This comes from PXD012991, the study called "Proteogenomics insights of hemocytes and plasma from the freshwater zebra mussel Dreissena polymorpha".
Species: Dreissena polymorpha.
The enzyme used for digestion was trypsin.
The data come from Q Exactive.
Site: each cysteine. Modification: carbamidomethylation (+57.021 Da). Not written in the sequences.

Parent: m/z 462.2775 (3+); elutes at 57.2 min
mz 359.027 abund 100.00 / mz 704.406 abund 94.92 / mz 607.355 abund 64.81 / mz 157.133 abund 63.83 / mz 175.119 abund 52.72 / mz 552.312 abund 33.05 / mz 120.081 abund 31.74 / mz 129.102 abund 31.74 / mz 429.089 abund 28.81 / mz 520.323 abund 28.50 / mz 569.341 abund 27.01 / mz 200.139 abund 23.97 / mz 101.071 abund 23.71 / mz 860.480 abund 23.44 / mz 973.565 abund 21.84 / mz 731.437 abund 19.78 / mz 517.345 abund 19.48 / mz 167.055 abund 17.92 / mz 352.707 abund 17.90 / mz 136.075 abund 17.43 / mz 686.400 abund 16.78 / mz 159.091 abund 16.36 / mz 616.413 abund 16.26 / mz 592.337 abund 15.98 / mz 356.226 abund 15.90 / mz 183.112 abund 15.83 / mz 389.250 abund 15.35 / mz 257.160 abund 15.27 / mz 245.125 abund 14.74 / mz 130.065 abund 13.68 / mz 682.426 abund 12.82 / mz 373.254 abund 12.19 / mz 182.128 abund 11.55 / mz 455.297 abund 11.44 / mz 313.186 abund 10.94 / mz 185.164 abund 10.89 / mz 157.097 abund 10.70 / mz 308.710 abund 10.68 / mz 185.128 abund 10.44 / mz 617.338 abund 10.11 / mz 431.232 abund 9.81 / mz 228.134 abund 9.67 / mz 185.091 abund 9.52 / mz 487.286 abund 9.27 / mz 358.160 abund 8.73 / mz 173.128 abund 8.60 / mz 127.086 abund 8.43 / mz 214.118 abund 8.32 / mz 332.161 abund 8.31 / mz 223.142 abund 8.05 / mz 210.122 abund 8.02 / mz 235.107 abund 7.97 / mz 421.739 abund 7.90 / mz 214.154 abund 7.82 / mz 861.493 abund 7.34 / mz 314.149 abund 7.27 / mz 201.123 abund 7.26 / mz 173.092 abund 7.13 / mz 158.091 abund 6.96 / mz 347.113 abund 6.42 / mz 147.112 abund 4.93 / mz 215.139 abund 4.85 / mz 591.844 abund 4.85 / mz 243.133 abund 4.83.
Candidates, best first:
#1 ALQVLEDVKITR (confident)
Modified residues: none
Molecular formula: C61H109N17O19
Precursor mass error: +1.5 ppm
Intensity explained: 29%
Cleavages seen: 9 of 11
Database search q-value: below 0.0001
Taxon: Dreissena polymorpha
Precursor neutral mass: 1383.811 Da
Stretches of unproven order: A1-L2, I10-T11
Peaks accounted for:
101.071: immonium Q
157.133: a2
158.091: y1-NH3
175.119: y1
185.128: b2
308.710: y5²⁺
313.186: b3
358.160: LED internal
389.250: y3
421.739: y7-H2O²⁺
487.286: y8²⁺
517.345: y4
591.844: y10-H2O²⁺
592.337: y10-NH3²⁺
616.413: y5
731.437: y6
860.480: y7
973.565: y8
Another precursor seems to contribute: KQVVNIPSFVVR, 3+, precursor 462.61. Ions: b2 257.160, b3 356.226, y3 373.254, b4 455.297, y4 520.323, b5 569.341, y5 607.355, b6 682.426, y6 704.406